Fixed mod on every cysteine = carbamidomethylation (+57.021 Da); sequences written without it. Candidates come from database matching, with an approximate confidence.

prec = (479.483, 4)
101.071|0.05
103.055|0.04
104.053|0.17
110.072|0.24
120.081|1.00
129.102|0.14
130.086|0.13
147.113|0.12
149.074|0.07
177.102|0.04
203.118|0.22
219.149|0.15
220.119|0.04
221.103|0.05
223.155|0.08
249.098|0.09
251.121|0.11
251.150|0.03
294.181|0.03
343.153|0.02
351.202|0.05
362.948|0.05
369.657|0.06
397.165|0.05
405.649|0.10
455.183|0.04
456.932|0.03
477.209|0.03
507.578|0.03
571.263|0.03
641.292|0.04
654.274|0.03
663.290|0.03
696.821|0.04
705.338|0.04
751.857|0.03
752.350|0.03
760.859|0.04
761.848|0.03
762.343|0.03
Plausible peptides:
  VFMQHIDVLENSLGFK with a calcium ion in place of two protons (+37.947 Da); the site is not settled | 40%
  something else | 60%
Neutral mass: 1913.903 Da
Fragment ions:
101.071|0.05 imm Q
103.055|0.04 ?
104.053|0.17 imm M
110.072|0.24 imm H
120.081|1.00 imm F
129.102|0.14 y1-H2O
130.086|0.13 y1-NH3
147.113|0.12 y1
149.074|0.07 ?
177.102|0.04 ?
203.118|0.22 ?
219.149|0.15 a2
220.119|0.04 ?
221.103|0.05 ?
223.155|0.08 int(HI-CO)
249.098|0.09 ?
251.121|0.11 ?
251.150|0.03 int(HI)
294.181|0.03 y2
343.153|0.02 ?
351.202|0.05 y3
362.948|0.05 ?
369.657|0.06 ?
397.165|0.05 int(MQH)
405.649|0.10 ?
455.183|0.04 ?
456.932|0.03 ?
477.209|0.03 ?
507.578|0.03 ?
571.263|0.03 y10-H2O^2
641.292|0.04 ?
654.274|0.03 ?
663.290|0.03 ?
696.821|0.04 y12-NH3^2
705.338|0.04 y12^2
751.857|0.03 ?
752.350|0.03 ?
760.859|0.04 y13-NH3^2
761.848|0.03 ?
762.343|0.03 ?

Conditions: Sampled organism(s): Rattus norvegicus. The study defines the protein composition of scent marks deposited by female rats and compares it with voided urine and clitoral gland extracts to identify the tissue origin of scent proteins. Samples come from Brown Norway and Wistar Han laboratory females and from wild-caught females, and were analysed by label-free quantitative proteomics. Protease: trypsin.